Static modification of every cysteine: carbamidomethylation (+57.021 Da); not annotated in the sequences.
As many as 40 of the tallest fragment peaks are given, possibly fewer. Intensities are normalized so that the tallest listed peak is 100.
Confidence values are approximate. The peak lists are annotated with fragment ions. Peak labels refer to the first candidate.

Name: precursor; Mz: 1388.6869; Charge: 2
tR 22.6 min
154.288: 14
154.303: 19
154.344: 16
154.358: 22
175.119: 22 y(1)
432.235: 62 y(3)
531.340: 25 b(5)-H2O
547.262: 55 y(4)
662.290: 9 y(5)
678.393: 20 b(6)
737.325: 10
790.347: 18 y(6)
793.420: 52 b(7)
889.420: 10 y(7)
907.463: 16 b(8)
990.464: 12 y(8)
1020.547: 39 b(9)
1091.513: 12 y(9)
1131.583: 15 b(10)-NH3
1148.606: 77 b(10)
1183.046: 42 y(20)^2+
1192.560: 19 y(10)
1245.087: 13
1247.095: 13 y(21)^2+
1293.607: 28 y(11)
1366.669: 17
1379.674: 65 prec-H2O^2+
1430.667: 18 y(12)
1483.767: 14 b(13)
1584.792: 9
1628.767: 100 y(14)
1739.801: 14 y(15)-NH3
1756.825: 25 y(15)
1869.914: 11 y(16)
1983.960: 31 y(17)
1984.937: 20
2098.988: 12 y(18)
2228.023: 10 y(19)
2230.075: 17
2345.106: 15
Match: IGLKHEDNIQPTHTTTTVQDDAWR
Probability: 99%
Chemical formula: C119H186N36O41
Monoisotopic mass: 2775.3576 Da
Precursor mass error: +0.6 ppm
Bonds covered: 19 of 23
Stretches of unproven order: I1-L3, P11-T12, A22-W23

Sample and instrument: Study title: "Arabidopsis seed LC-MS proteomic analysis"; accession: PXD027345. Sample: Arabidopsis thaliana. Experimental condition: strain: Columbia-0; material: germinating seeds; genotype: wild type; extract: total protein, chloroform/methanol precipitation, tryptic digest. Peptides were generated by digestion with trypsin. Instrument: Q Exactive HF; fragmentation: HCD.